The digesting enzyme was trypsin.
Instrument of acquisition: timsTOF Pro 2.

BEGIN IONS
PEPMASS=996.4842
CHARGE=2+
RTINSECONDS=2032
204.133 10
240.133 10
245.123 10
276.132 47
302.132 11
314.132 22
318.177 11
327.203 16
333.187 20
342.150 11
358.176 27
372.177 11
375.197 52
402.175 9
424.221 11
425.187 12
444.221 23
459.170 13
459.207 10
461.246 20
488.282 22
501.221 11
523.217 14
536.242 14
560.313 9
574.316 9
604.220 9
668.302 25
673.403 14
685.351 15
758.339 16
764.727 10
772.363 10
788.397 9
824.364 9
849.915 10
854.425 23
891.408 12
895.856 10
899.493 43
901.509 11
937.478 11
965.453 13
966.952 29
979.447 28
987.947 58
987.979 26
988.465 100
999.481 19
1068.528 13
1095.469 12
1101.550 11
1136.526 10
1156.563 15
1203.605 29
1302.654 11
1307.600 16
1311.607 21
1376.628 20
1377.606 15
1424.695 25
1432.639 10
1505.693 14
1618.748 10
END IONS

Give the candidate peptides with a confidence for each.
QFVLQC[Carbamidomethyl]DSDPELVQWK, probability 0.99

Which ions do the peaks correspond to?
* 276.132 = b(2)
* 333.187 = y(2)
* 358.176 = b(3)-NH3
* 375.197 = b(3)
* 402.175 = LQC[Carbamidomethyl] internal
* 444.221 = y(3)-NH3
* 461.246 = y(3)
* 488.282 = b(4)
* 560.313 = y(4)
* 673.403 = y(5)
* 849.915 = y(14)-H2O^2+
* 891.408 = b(7)
* 899.493 = y(7)
* 987.979 = prec-NH3^2+
* 1101.550 = y(9)
* 1376.628 = y(11)
* 1432.639 = b(12)

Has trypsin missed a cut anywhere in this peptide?
No site was missed.